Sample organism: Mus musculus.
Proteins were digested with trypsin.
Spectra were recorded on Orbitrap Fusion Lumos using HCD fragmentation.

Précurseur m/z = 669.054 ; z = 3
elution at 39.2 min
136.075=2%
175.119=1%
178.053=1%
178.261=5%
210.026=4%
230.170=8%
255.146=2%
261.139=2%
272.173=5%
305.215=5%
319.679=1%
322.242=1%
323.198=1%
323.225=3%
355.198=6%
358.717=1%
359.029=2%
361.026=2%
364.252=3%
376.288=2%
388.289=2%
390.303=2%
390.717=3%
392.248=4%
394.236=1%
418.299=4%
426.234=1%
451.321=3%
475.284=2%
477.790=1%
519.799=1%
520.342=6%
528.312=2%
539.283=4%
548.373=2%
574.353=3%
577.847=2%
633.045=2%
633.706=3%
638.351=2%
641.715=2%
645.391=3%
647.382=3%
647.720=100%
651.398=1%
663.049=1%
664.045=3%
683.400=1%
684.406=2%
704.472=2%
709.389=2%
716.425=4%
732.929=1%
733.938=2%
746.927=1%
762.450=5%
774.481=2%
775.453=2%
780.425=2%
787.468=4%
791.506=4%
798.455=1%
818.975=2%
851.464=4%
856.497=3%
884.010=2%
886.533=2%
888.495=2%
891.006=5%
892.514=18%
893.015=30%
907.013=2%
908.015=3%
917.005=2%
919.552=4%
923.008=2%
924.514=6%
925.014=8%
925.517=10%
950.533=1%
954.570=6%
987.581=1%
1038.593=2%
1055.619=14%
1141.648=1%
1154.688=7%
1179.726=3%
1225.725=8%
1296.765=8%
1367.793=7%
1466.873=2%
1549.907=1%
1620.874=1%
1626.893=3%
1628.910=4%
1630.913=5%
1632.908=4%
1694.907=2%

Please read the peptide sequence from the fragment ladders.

Since the precursor at m/z 669.054 has charge 3+, its neutral mass is 2004.140 Da.

y fragments, read from the C-terminus, starting with one water and one proton (19.018):
y1 175.119: +156.101 = R
y2 272.173: +97.054 = P
y3 704.472: +432.299 = K(+304.21)
y4 791.506: +87.034 = S
y5 954.570: +163.064 = Y
y6 1055.619: +101.049 = T
y7 1154.688: +99.069 = V
y8 1225.725: +71.037 = A
y9 1296.765: +71.040 = A
y10 1367.793: +71.028 = A
y11 1466.873: +99.080 = V
Subtract the last y ion from the whole peptide (MH+): 538.27 = a mass that would fit M(+15.99) + S, after taking off the terminal +304.21

The b series goes from the N-terminus, and its starting value is a proton (1.007):
b1 392.248: +391.241 = S with the terminal +304.21
b2 539.283: +147.035 = M(+15.99)
b3 638.351: +99.068 = V
b4 709.389: +71.038 = A
b5 780.425: +71.036 = A
b6 851.464: +71.039 = A
b7 950.533: +99.069 = V

With a calculated mass of 2004.132 Da, (tmtpro)-SM(ox)VAAAVTYSK(tmtpro)PR is the matched peptide.

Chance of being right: 0.99
Fragment ions: 647.72 -> parent-CH4SO^3+ | 1055.62 -> y6 | 1225.73 -> y8 | 1296.77 -> y9 | 1154.69 -> y7 | 1367.79 -> y10 | 954.57 -> y5 | 272.17 -> y2 | 305.22 -> whole tag | 392.25 -> b1 | 787.47 -> b6-CH4SO | 716.43 -> b5-CH4SO | 539.28 -> b2 | 851.46 -> b6 | 791.51 -> y4 | 645.39 -> b4-CH4SO | 574.35 -> b3-CH4SO | 364.25 -> a1 | 780.43 -> b5 | 638.35 -> b3 | 709.39 -> b4 | 907.01 -> b12-H2O^2+ | 886.53 -> b7-CH4SO | 704.47 -> y3 | 1038.59 -> y6-NH3 | 1466.87 -> y11 | 528.31 -> y6^2+ | 684.41 -> y10^2+ | 577.85 -> y7^2+ | 255.15 -> y2-NH3 | 733.94 -> y11^2+ | 475.28 -> b2-CH4SO | 774.48 -> y4-NH3 | 136.08 -> immonium Y | 950.53 -> b7 | 477.79 -> y5^2+ | 1549.91 -> y12-CH4SO | 175.12 -> y1 | 798.46 -> y12-H2O^2+ | 519.80 -> y6-NH3^2+ | 987.58 -> b8-CH4SO | 663.05 -> parent-H2O^3+